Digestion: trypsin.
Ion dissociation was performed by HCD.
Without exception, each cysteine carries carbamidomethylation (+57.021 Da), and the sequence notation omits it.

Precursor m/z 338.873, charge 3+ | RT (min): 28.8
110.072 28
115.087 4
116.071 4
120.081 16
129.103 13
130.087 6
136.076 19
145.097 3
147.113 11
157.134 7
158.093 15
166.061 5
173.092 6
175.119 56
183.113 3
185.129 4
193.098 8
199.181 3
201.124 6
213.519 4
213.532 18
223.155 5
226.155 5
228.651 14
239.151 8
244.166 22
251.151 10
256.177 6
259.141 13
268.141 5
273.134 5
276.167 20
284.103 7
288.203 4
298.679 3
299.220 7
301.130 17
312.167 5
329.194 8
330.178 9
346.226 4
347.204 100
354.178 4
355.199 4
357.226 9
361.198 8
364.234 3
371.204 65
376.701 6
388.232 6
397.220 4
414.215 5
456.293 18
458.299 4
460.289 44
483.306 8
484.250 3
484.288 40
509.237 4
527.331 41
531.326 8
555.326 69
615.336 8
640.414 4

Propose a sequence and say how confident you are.
VRDIAIATR [99%]

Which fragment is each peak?
- 145.097: int AT-CO
- 157.134: int IA-CO
- 158.093: y(1)-NH3
- 173.092: int AT
- 175.119: y(1)
- 185.129: int IA
- 239.151: b(2)-NH3
- 256.177: b(2)
- 259.141: y(2)-NH3
- 276.167: y(2)
- 329.194: y(3)-H2O
- 330.178: y(3)-NH3
- 347.204: y(3)
- 354.178: b(3)-NH3
- 371.204: b(3)
- 456.293: a(4)
- 460.289: y(4)
- 484.288: b(4)
- 527.331: a(5)
- 531.326: y(5)
- 555.326: b(5)

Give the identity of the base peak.
The peak at m/z 347.204 belongs to y(3), i.e. the last 3 residues (ATR), charge 1+.

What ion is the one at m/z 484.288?
m/z: 484.288 | Ion: b(4) | Description: the first 4 residues (VRDI), charge 1+

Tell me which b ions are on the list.
b2, b3, b4 and b5.